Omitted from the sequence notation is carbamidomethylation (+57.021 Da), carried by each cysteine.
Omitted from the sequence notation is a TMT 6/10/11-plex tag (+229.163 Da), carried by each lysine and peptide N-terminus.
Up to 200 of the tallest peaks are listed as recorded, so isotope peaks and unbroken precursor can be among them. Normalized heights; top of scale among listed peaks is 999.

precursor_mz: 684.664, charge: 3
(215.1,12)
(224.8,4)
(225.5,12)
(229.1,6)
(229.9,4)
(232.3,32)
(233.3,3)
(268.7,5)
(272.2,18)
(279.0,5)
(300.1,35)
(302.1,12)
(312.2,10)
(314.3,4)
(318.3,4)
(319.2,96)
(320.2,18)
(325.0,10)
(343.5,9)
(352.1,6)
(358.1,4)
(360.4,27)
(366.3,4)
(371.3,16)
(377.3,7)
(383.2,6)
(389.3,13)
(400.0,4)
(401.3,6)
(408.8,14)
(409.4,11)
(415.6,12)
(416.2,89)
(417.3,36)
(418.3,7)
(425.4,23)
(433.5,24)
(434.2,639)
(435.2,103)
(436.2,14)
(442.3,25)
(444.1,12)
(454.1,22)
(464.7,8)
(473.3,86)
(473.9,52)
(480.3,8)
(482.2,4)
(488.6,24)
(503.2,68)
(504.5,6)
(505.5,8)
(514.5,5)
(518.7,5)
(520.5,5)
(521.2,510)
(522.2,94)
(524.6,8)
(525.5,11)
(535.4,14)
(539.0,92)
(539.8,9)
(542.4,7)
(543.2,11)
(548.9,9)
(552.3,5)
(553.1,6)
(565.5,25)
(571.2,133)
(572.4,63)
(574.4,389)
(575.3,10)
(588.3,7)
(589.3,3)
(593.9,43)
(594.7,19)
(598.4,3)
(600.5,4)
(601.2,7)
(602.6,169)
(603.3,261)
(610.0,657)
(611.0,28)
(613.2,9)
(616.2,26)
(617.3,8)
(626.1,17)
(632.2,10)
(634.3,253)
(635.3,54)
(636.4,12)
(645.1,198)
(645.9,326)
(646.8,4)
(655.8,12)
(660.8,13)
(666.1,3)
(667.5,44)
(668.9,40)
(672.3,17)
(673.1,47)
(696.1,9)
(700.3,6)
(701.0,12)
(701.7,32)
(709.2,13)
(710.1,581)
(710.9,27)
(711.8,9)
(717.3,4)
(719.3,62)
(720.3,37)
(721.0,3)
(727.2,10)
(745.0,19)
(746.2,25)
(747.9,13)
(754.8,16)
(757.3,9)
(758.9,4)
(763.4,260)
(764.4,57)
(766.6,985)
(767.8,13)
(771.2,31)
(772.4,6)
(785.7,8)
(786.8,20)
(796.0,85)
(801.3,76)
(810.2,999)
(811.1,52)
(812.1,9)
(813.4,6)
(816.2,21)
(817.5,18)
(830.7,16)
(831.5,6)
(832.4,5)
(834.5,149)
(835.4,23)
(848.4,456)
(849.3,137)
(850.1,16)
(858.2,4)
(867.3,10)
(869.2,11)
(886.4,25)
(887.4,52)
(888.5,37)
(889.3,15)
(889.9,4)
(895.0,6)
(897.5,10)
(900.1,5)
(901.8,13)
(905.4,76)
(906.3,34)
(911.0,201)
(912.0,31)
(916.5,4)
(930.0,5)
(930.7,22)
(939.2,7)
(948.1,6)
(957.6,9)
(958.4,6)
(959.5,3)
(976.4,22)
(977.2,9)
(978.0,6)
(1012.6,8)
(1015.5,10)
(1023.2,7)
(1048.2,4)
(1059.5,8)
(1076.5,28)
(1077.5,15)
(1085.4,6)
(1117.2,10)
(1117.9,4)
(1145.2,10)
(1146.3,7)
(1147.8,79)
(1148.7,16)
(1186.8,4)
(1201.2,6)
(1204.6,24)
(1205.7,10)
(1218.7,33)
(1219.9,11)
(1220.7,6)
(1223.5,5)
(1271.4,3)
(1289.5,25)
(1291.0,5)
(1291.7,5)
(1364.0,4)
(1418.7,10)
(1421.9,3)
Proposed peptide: DSSSLEPMAAAELSDSGR [99%]
Modifications: only the fixed ones; Chemical formula: C80[13C]4H139N22[15N]O34S; Explained intensity: 72%; Bonds covered: 12 of 17; Precursor neutral mass: 2050.970 Da
Matched peaks:
| m/z | ion |
|---|---|
| 232.3 | y2+ |
| 319.2 | y3+ |
| 416.2 | y4-H2O+ |
| 434.2 | y4+ |
| 435.2 | y4+ iso1 |
| 473.3 | b7++ |
| 503.2 | y5-H2O+ |
| 521.2 | y5+ |
| 522.2 | y5+ iso1 |
| 539.0 | b8++ |
| 574.4 | b9++ |
| 602.6 | y12++ |
| 610.0 | b10++ |
| 634.3 | y6+ |
| 635.3 | y6+ iso1 |
| 645.1 | b11++ |
| 667.5 | y13++ |
| 710.1 | b12++ |
| 719.3 | b5+ |
| 720.3 | b5+ iso1 |
| 763.4 | y7+ |
| 764.4 | y7+ iso1 |
| 766.6 | b13++ |
| 810.2 | b14++ |
| 834.5 | y8+ |
| 835.4 | y8+ iso1 |
| 848.4 | b6+ |
| 849.3 | b6+ iso1 |
| 905.4 | y9+ |
| 906.3 | y9+ iso1 |
| 911.0 | b16++ |
| 976.4 | y10+ |
| 1076.5 | b8+ |
| 1077.5 | b8+ iso1 |
| 1204.6 | y12+ |
| 1205.7 | y12+ iso1 |
| 1218.7 | b10+ |
| 1289.5 | b11+ |

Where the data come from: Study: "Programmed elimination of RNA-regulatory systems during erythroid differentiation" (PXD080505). Species in the dataset: Homo sapiens and Mus musculus. Conditions of this sample: material: sorted blood reticulocytes; method: TMT multiplexed, SPS-MS3 with FAIMS; fraction: BPRP fraction 05. Proteins were cut into peptides with trypsin. Dissociation method: CID. The fragment scans are low resolution (about ±0.5 m/z).